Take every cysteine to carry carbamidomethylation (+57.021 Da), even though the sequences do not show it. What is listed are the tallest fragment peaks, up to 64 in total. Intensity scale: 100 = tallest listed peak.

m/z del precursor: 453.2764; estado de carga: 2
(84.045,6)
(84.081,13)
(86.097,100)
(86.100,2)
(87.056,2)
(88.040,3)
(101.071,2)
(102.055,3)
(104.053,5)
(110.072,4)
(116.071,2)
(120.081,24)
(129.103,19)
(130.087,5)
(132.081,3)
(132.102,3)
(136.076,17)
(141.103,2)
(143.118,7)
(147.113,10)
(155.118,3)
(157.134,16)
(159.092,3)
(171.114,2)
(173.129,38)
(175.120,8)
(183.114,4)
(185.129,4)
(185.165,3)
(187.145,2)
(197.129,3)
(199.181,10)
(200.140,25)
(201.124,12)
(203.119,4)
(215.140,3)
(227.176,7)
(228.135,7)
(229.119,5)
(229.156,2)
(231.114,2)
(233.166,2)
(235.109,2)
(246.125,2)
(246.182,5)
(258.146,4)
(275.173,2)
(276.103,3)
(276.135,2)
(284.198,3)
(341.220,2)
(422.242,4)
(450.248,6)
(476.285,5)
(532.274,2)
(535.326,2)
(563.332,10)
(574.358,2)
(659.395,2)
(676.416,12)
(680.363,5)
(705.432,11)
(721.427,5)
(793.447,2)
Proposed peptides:
1) ILGSIFQK | 0.40
2) SIGLIFQK | 0.35
3) GIISLFQK | 0.05
The fragments do not clearly separate these candidates.
Peak identities under the best match:
(84.045,6) imm Q-17
(84.081,13) imm K-17
(86.097,100) imm L/I
(86.100,2) n/a
(87.056,2) n/a
(88.040,3) n/a
(101.071,2) imm Q
(102.055,3) n/a
(104.053,5) n/a
(110.072,4) n/a
(116.071,2) n/a
(120.081,24) imm F
(129.103,19) y_1-18
(130.087,5) y_1-17
(132.081,3) n/a
(132.102,3) n/a
(136.076,17) n/a
(141.103,2) n/a
(143.118,7) n/a
(147.113,10) y_1
(155.118,3) n/a
(157.134,16) n/a
(159.092,3) n/a
(171.114,2) n/a
(173.129,38) n/a
(175.120,8) n/a
(183.114,4) n/a
(185.129,4) n/a
(185.165,3) n/a
(187.145,2) n/a
(197.129,3) n/a
(199.181,10) a_2
(200.140,25) n/a
(201.124,12) n/a
(203.119,4) n/a
(215.140,3) n/a
(227.176,7) b_2
(228.135,7) n/a
(229.119,5) n/a
(229.156,2) n/a
(231.114,2) n/a
(233.166,2) n/a
(235.109,2) n/a
(246.125,2) n/a
(246.182,5) n/a
(258.146,4) y_2-17
(275.173,2) y_2
(276.103,3) n/a
(276.135,2) n/a
(284.198,3) b_3
(341.220,2) n/a
(422.242,4) y_3
(450.248,6) n/a
(476.285,5) n/a
(532.274,2) n/a
(535.326,2) y_4
(563.332,10) n/a
(574.358,2) n/a
(659.395,2) n/a
(676.416,12) n/a
(680.363,5) n/a
(705.432,11) n/a
(721.427,5) n/a
(793.447,2) n/a

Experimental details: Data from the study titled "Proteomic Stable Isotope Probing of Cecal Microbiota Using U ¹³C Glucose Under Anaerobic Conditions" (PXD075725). The sample: organism: mouse cecal microbiota; treatment: 100% U-13C glucose labelling; medium: deoxygenated M9 medium with 0.3 g/L sodium thioglycolate; setting: anaerobic incubation. Digest: trypsin. Run on Orbitrap Fusion Lumos, fragmented with HCD.